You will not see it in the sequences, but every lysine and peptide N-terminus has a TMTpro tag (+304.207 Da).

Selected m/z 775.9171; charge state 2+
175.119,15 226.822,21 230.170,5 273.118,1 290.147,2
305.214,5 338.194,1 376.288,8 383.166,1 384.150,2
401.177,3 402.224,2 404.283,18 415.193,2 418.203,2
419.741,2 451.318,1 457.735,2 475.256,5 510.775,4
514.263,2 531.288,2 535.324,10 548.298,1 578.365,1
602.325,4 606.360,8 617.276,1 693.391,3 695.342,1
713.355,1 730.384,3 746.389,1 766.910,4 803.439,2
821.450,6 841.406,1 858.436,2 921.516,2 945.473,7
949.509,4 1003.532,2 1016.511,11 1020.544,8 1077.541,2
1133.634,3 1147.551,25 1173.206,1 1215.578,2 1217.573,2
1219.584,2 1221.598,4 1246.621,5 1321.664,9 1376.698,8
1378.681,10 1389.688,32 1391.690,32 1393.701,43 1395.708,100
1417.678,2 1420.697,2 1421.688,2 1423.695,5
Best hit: VMASQQALQDR (0.99)
PTMs: only the fixed ones | Elemental formula: C58[13C]7H112N18[15N]2O21S | Error: -0.7 ppm | Matched intensity: 34% | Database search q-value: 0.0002 | Stretches of unproven order: none
Fragment matches: 175.119 y1; 290.147 y2; 418.203 y3; 531.288 y4; 602.325 y5; 730.384 y6; 858.436 y7; 945.473 y8; 1016.511 y9; 1147.551 y10; 404.283 b1; 535.324 b2; 606.360 b3; 693.391 b4; 821.450 b5; 949.509 b6; 1020.544 b7; 1133.634 b8; 273.118 y2-NH3; 401.177 y3-NH3; 514.263 y4-NH3; 713.355 y6-NH3; 803.439 b5-H2O; 376.288 a1; 578.365 a3; 921.516 a6; 766.910 p-H2O++; 415.193 int ASQQ; 305.214 intact tag

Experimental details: Proteolysis: trypsin. Acquisition was done on Orbitrap Fusion Lumos.